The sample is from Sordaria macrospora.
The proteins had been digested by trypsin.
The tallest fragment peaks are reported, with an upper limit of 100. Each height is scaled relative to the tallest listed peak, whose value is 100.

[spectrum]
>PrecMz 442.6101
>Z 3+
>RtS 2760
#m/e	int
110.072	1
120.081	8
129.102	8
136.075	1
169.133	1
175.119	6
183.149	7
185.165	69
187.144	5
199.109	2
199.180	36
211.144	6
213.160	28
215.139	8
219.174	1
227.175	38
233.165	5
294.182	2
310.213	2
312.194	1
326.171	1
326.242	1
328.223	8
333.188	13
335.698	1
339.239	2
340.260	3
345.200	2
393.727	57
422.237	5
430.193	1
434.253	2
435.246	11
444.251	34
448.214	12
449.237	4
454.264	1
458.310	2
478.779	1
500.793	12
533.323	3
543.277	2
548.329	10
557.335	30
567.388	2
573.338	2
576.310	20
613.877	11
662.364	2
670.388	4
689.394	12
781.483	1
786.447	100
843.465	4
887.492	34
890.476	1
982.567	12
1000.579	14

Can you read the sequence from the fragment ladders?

The precursor is at m/z 442.6101, its charge is 3+, and its neutral mass is 1324.808 Da.

y series, read from the C-terminus, beginning at water plus a proton (19.018):
y1 175.119: +156.101 = R
y3 333.188: +158.069 = possibly A + S, or G + T (order not shown)
y4 448.214: +115.026 = D
y5 576.310: +128.096 = K
y6 689.394: +113.084 = L/I
y7 786.447: +97.053 = P
y8 887.492: +101.045 = T
y9 1000.579: +113.087 = L/I
From the end of the y ladder to the whole peptide (MH+): 325.24 = an unread stretch

b-ion ladder, read starting at the N-terminus, from a single proton (1.007):
b2 213.160: +212.153 = possibly L/I + V (order not shown)
b3 326.242: +113.082 = L/I

From these steps alone: [gap 212.153]LLTPLKD[gap 158.069]R. L stands for leucine or isoleucine, which have the same mass.

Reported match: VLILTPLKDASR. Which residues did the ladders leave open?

VL accounts for the 212.153 gap (calc. 212.152).
AS accounts for the 158.069 gap (calc. 158.069).
The whole peptide comes to 1324.808 Da, against 1324.808 measured.

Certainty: 99%
Assignments:
| m/z | ion |
|---|---|
| 175.119 | y1+ |
| 183.149 | PL-CO internal |
| 185.165 | a2+ |
| 187.144 | LT-CO internal |
| 199.109 | TP internal |
| 199.180 | LI-CO internal |
| 211.144 | PL internal |
| 213.160 | b2+ |
| 215.139 | LT internal |
| 227.175 | LI internal |
| 294.182 | LTP-H2O internal |
| 310.213 | ILT-H2O internal |
| 312.194 | LTP internal |
| 326.242 | b3+ |
| 328.223 | ILT internal |
| 333.188 | y3+ |
| 339.239 | PLK internal |
| 340.260 | LIL internal |
| 345.200 | y6++ |
| 393.727 | y7++ |
| 435.246 | y8-H2O++ |
| 444.251 | y8++ |
| 448.214 | y4+ |
| 454.264 | PLKD internal |
| 500.793 | y9++ |
| 548.329 | y10-H2O++ |
| 557.335 | y10++ |
| 576.310 | y5+ |
| 613.877 | y11++ |
| 689.394 | y6+ |
| 786.447 | y7+ |
| 887.492 | y8+ |
| 982.567 | y9-H2O+ |
| 1000.579 | y9+ |
Likely co-fragmented peptide: ADKDIIPDVAIR, 3+, precursor 442.59. Ions: b4+ 430.193, y4+ 458.310, b5+ 543.277, y5+ 573.338, y6+ 670.388